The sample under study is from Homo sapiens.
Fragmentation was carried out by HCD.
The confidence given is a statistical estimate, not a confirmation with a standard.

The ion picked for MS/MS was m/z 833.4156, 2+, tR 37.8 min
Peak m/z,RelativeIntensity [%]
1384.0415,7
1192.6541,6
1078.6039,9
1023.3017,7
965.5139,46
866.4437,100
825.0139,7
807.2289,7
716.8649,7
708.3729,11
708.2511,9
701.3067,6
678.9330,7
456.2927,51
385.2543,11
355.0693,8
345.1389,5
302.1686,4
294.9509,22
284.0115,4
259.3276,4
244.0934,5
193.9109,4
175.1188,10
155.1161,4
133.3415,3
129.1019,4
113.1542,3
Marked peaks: 175.1188 (y1); 385.2543 (y3); 456.2927 (y4); 708.3729 (y6); 866.4437 (y8); 965.5139 (y9); 1078.6039 (y10); 1192.6541 (y11); 345.1389 (b3); 701.3067 (b6); 716.8649 (y13-17^2+); 244.0934 (int. DQ)
Match: TDQENLVGTHDAPIR
Match confidence: firm
Modifications: none
Mass error: +2.9 ppm
Bond coverage: 9 of 14
Taxon: Homo sapiens
Precursor neutral mass: 1664.817 Da